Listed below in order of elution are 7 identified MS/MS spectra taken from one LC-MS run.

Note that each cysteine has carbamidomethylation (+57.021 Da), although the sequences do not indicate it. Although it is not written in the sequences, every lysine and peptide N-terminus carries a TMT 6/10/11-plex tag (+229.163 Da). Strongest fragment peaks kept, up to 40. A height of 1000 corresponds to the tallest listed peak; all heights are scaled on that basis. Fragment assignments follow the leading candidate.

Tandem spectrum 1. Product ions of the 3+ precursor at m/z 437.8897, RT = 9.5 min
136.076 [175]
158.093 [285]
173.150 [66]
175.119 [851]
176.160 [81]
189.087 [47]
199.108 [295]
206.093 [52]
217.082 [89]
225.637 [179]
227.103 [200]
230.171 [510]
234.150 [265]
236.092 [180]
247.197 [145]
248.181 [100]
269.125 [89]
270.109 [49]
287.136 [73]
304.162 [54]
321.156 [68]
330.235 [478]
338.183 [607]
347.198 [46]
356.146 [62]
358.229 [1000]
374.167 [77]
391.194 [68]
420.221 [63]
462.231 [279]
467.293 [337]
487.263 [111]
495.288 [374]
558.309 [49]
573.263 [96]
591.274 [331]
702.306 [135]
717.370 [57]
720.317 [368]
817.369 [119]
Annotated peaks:
  175.119 y1 +R
  304.162 y2 +E
  391.194 y3 +S
  462.231 y4 +A
  591.274 y5 +E
  720.317 y6 +E
  817.369 y7 +P
  358.229 b1 +Q
  495.288 b2 +H
  158.093 y1-NH3
  287.136 y2-NH3
  374.167 y3-NH3
  573.263 y5-H2O
  702.306 y6-H2O
  330.235 a1
  467.293 a2
  189.087 internal-SE-CO
  199.108 internal-PE-CO
  217.082 internal-SE
  227.103 internal-PE
  356.146 internal-PEE
  230.171 cleaved tag
Sequence: QHPEEASER (almost certain)
Monoisotopic mass: 1310.6418 Da | Backbone bonds with an ion: 8 of 8 | Order taken from the database: none

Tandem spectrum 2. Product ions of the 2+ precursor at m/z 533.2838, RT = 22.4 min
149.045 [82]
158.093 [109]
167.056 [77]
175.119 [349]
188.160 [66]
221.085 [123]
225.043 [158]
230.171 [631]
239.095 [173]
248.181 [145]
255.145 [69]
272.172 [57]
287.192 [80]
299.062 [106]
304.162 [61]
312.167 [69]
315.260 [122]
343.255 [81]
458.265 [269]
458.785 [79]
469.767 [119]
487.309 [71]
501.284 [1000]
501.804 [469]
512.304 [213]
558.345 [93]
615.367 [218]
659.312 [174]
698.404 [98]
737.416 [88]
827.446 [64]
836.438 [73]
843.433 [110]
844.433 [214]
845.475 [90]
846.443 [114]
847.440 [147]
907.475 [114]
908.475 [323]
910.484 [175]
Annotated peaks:
  175.119 y1 +R
  304.162 y2 +E
  343.255 b1 +I
  487.309 b3 +SG
  558.345 b4 +A
  615.367 b5 +G
  158.093 y1-NH3
  659.312 y7-CH4SO
  698.404 b6-CH4SO
  827.446 b7-CH4SO
  315.260 a1
  501.284 precursor-CH4SO^2
  230.171 cleaved tag
Sequence: ISGAGM(+15.99)ER (almost certain)
Monoisotopic mass: 1064.5487 Da | Backbone bonds with an ion: 6 of 7 | Order taken from the database: S2-G3

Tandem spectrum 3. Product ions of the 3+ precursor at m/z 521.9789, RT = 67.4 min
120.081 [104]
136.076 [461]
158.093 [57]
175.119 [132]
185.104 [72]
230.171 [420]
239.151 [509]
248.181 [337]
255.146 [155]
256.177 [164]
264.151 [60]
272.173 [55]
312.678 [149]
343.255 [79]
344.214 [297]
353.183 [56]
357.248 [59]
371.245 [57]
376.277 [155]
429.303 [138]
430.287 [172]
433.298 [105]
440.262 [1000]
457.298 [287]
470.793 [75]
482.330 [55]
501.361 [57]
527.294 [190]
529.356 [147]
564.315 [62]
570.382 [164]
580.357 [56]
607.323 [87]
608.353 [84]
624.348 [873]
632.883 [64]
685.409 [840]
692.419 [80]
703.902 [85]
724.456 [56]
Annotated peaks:
  175.119 y1 +R
  272.173 y2 +P
  527.294 y5 +PAS
  264.151 y5^2
  624.348 y6 +P
  312.678 y6^2
  440.262 y8^2 +VR
  344.214 b1 +N
  457.298 b2 +I
  570.382 b3 +L
  685.409 b4 +D
  470.793 b6^2 +VR
  158.093 y1-NH3
  255.146 y2-NH3
  607.323 y6-NH3
  429.303 a2
  256.177 internal-VR
  353.183 internal-PPAS
  230.171 cleaved tag
Sequence: NILDVRPPASPR (almost certain)
Monoisotopic mass: 1562.9096 Da | Backbone bonds with an ion: 8 of 11 | Order taken from the database: V5-R6, P8-S10

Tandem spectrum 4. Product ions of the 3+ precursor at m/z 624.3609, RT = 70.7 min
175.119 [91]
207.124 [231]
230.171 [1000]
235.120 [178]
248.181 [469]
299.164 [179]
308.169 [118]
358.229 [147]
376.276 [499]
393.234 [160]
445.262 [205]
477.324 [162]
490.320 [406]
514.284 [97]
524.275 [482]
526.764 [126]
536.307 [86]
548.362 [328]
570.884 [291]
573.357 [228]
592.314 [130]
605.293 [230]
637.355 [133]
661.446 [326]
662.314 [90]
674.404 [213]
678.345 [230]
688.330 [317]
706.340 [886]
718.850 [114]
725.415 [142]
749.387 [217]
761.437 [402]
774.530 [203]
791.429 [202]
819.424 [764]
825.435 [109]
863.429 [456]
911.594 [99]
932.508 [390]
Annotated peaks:
  376.276 y1 +K
  477.324 y2 +T
  548.362 y3 +A
  661.446 y4 +I
  774.530 y5 +I
  911.594 y6 +H
  674.404 y10^2
  393.234 b1 +Y
  524.275 b2 +M
  749.387 b4 +PQ
  863.429 b5 +N
  230.171 cleaved tag
Sequence: YMPQNPHIIATK (almost certain)
Monoisotopic mass: 1870.0541 Da | Backbone bonds with an ion: 10 of 11 | Order taken from the database: P3-Q4
Looks chimeric with: QSCTILISTM(+15.99)NK (3+, m/z 624.01): b2 445.262, y2 490.320, b3 605.293, y3 637.355, b4 706.340, b5 819.424, y5 825.435, b6 932.508

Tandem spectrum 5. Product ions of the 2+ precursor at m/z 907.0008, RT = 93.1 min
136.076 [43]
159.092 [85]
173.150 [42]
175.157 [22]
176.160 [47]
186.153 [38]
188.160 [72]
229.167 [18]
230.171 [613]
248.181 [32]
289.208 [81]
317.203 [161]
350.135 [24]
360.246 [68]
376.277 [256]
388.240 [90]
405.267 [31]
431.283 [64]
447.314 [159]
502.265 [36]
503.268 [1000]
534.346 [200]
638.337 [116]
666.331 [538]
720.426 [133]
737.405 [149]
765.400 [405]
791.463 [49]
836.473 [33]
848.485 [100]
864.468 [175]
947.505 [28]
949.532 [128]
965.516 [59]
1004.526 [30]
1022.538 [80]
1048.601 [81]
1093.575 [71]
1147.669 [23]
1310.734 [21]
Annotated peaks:
  376.277 y1 +K
  447.314 y2 +A
  534.346 y3 +S
  720.426 y4 +W
  791.463 y5 +A
  848.485 y6 +G
  949.532 y7 +T
  1048.601 y8 +V
  1147.669 y9 +V
  1310.734 y10 +Y
  317.203 b1 +S
  388.240 b2 +A
  503.268 b3 +D
  666.331 b4 +Y
  765.400 b5 +V
  864.468 b6 +V
  965.516 b7 +T
  1022.538 b8 +G
  1093.575 b9 +A
  947.505 b7-H2O
  1004.526 b8-H2O
  289.208 a1
  360.246 a2
  638.337 a4
  737.405 a5
  836.473 a6
  350.135 internal-ADY
  136.076 Imm-Y
  159.092 Imm-W
  230.171 cleaved tag
Sequence: SADYVVTGAWSAK (almost certain)
Monoisotopic mass: 1811.9823 Da | Backbone bonds with an ion: 12 of 12 | Order taken from the database: none

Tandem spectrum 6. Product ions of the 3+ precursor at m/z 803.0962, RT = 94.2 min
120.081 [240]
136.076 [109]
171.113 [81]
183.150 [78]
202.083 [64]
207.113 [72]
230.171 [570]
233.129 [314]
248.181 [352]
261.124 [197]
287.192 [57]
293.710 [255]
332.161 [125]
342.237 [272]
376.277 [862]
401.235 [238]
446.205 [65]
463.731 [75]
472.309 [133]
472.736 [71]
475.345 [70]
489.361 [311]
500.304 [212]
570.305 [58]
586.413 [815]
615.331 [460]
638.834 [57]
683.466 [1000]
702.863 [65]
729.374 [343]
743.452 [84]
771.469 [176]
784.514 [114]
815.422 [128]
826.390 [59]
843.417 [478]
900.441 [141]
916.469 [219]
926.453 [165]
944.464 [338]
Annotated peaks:
  376.277 y1 +K
  489.361 y2 +I
  586.413 y3 +P
  293.710 y3^2
  683.466 y4 +P
  342.237 y4^2
  784.514 y5 +T
  287.192 b1 +G
  401.235 b2 +N
  500.304 b3 +V
  615.331 b4 +D
  729.374 b5 +N
  843.417 b6 +N
  944.464 b7 +T
  826.390 b6-NH3
  926.453 b7-H2O
  472.309 a3
  815.422 a6
  916.469 a7
  202.083 internal-NS
  233.129 internal-PY-CO
  261.124 internal-PY
  332.161 internal-PYA
  446.205 internal-PYAN
  120.081 Imm-F
  136.076 Imm-Y
  230.171 cleaved tag
Sequence: GNVDNNTPYANSFTPPIK (almost certain)
Monoisotopic mass: 2406.2585 Da | Backbone bonds with an ion: 12 of 17 | Order taken from the database: P8-F13

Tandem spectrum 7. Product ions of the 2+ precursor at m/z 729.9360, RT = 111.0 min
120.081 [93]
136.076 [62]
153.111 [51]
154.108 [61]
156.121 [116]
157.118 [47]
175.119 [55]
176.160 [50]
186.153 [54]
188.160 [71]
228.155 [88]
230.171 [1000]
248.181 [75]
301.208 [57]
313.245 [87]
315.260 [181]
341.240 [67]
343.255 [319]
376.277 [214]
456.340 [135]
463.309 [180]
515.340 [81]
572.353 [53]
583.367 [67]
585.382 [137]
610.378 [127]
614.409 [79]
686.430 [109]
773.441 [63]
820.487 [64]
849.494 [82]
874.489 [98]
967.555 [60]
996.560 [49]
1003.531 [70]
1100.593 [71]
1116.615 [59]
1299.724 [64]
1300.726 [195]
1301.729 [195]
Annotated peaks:
  376.277 y1 +K
  463.309 y2 +S
  610.378 y3 +F
  773.441 y4 +Y
  874.489 y5 +T
  1003.531 y6 +E
  1116.615 y7 +I
  343.255 b1 +L
  456.340 b2 +I
  585.382 b3 +E
  686.430 b4 +T
  849.494 b5 +Y
  996.560 b6 +F
  315.260 a1
  120.081 Imm-F
  136.076 Imm-Y
  230.171 cleaved tag
Sequence: LIETYFSK (almost certain)
Monoisotopic mass: 1457.8536 Da | Backbone bonds with an ion: 7 of 7 | Order taken from the database: none

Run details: This one is from Mus musculus. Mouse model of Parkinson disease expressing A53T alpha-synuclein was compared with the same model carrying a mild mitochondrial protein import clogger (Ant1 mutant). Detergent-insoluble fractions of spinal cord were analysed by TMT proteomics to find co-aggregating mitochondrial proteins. Conditions of this sample: material: spinal cord, Triton X-100 insoluble fraction; extract: 0.5% Triton X-100 insoluble fraction. Protease for the digest: trypsin. Spectra were acquired on Orbitrap Fusion Lumos.